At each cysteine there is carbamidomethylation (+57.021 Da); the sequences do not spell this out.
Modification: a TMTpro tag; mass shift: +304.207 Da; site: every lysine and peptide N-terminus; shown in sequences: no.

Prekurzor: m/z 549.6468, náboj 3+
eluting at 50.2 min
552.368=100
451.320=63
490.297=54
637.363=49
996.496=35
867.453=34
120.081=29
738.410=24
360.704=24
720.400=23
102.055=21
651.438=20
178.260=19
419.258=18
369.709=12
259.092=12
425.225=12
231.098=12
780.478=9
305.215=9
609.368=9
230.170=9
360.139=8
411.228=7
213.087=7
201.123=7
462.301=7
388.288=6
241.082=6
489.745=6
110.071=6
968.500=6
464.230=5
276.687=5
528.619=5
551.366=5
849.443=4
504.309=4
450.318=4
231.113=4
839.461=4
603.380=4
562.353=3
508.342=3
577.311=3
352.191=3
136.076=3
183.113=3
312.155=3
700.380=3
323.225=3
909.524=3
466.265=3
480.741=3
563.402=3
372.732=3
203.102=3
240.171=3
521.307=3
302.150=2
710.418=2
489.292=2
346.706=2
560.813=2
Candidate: NAFTEEVTK
Estimated confidence: 99%
Mods: only the fixed ones
Molecular formula: C61[13C]14H121N13[15N]4O23
Monoisotopic mass: 1645.9172 Da
Share of listed intensity explained: 76%
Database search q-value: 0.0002
Taxon: Mus musculus
Stretches of unproven order: none
Ions assigned:
552.368=100 <y2>
451.320=63 <y1>
490.297=54 <b2>
637.363=49 <b3>
996.496=35 <b6>
867.453=34 <b5>
120.081=29 <imm. F>
738.410=24 <b4>
360.704=24 <n/a>
720.400=23 <b4-18>
102.055=21 <imm. E>
651.438=20 <y3>
178.260=19 <n/a>
419.258=18 <b1>
369.709=12 <n/a>
259.092=12 <int(EE)>
425.225=12 <n/a>
231.098=12 <int(TE)>
780.478=9 <y4>
305.215=9 <whole tag>
609.368=9 <a3>
230.170=9 <n/a>
360.139=8 <int(TEE)>
411.228=7 <n/a>
213.087=7 <int(TE-18)>
201.123=7 <int(VT)>
462.301=7 <a2>
388.288=6 <n/a>
241.082=6 <int(EE-18)>
489.745=6 <n/a>
110.071=6 <n/a>
968.500=6 <a6>
464.230=5 <n/a>
276.687=5 <y2^2>
528.619=5 <n/a>
551.366=5 <n/a>
849.443=4 <b5-18>
504.309=4 <n/a>
450.318=4 <n/a>
231.113=4 <n/a>
839.461=4 <a5>
603.380=4 <n/a>
562.353=3 <n/a>
508.342=3 <n/a>
577.311=3 <n/a>
352.191=3 <n/a>
136.076=3 <n/a>
183.113=3 <int(VT-18)>
312.155=3 <n/a>
700.380=3 <n/a>
323.225=3 <n/a>
909.524=3 <y5>
466.265=3 <n/a>
480.741=3 <n/a>
563.402=3 <n/a>
372.732=3 <n/a>
203.102=3 <int(TE-28)>
240.171=3 <n/a>
521.307=3 <n/a>
302.150=2 <n/a>
710.418=2 <a4>
489.292=2 <n/a>
346.706=2 <n/a>
560.813=2 <n/a>

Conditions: Derived from Mus musculus. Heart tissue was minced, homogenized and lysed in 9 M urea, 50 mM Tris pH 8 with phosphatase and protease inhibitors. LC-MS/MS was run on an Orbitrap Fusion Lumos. Conditions of this sample: material: heart. The enzyme used for digestion was trypsin. MS2 spectra: HCD, acquired on Orbitrap Fusion Lumos.